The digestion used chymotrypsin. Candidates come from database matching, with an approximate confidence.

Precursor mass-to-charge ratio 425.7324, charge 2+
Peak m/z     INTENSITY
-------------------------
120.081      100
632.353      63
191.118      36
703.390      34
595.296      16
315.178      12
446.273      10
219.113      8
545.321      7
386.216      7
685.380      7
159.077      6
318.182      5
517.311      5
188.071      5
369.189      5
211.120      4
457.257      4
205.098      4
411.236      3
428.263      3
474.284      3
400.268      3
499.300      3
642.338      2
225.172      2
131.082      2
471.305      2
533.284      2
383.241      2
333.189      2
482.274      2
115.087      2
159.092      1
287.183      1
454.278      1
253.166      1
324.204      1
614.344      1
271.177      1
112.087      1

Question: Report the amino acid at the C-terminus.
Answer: Residue: tryptophan (W).

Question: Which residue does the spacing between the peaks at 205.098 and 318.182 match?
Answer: The interval measures 113.084 and matches leucine or isoleucine (L/I), residue mass 113.084.

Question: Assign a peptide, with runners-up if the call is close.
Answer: {"FASARLW": "99%"}

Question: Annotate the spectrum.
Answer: Imm-F at 120.081, y5+ at 632.353, a2+ at 191.118, y6+ at 703.390, b6-NH3++ at 315.178, b2+ at 219.113, y4+ at 545.321, int(ASAR) at 386.216, y6-H2O+ at 685.380, int(AS) at 159.077, y2+ at 318.182, y3-NH3+ at 457.257, y1+ at 205.098, int(SARL) at 428.263, y3+ at 474.284, int(AS-CO) at 131.082, b5+ at 533.284, Imm-W at 159.092, y5-H2O+ at 614.344, Imm-R-NH3 at 112.087

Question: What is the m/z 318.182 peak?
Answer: At m/z 318.182 the ion is y2+, which denotes the last 2 residues (LW), charge 1+.

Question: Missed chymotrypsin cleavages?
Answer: 2, located after F1 and L6.

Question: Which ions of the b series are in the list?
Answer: b2 and b5.